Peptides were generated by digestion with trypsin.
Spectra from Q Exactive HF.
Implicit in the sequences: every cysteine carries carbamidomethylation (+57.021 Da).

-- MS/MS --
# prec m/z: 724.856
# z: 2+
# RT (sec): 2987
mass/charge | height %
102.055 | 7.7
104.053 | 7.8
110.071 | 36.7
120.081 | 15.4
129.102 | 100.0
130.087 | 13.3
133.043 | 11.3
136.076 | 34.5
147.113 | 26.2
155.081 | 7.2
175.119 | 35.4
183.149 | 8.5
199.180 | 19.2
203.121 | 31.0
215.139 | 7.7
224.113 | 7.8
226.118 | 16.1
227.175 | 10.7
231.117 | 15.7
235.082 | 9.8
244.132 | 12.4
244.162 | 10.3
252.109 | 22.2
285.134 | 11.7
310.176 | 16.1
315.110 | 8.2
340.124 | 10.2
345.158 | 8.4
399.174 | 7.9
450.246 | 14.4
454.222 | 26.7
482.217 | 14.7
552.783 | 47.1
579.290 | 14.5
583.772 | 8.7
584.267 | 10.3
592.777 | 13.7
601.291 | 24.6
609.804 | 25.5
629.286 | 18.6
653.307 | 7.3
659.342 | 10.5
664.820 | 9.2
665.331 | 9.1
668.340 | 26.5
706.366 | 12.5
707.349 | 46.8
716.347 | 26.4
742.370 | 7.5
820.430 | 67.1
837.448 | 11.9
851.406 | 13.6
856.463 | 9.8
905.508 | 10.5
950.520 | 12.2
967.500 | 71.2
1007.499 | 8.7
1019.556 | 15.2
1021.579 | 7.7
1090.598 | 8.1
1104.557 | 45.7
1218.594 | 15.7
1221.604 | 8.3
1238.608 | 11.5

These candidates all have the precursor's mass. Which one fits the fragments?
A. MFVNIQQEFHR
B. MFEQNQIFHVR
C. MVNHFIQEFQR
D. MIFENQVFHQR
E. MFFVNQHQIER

Which one? C, MVNHFIQEFQR. b and y ions matched in the spectrum: 3 for A, 2 for B, 16 for C, 2 for D and 2 for E.

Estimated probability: 99%
Marked peaks: {"y7": 967.500, "y6": 820.430, "y8²⁺": 552.783, "y5": 707.349, "y8": 1104.557, "immonium H": 110.071, "y1": 175.119, "a2": 203.121, "a4": 454.222, "precursor-NH3²⁺": 716.347, "y9²⁺": 609.804, "y9-NH3²⁺": 601.291, "internal NH": 252.109, "b5": 629.286, "b2": 231.117, "y9": 1218.594, "immonium F": 120.081, "b4": 482.217, "y4": 579.290, "y3": 450.246, "internal HF": 285.134, "y10²⁺": 659.342, "b3": 345.158, "internal NHF": 399.174, "internal NH-CO": 224.113, "immonium M": 104.053, "immonium E": 102.055, "b6": 742.370}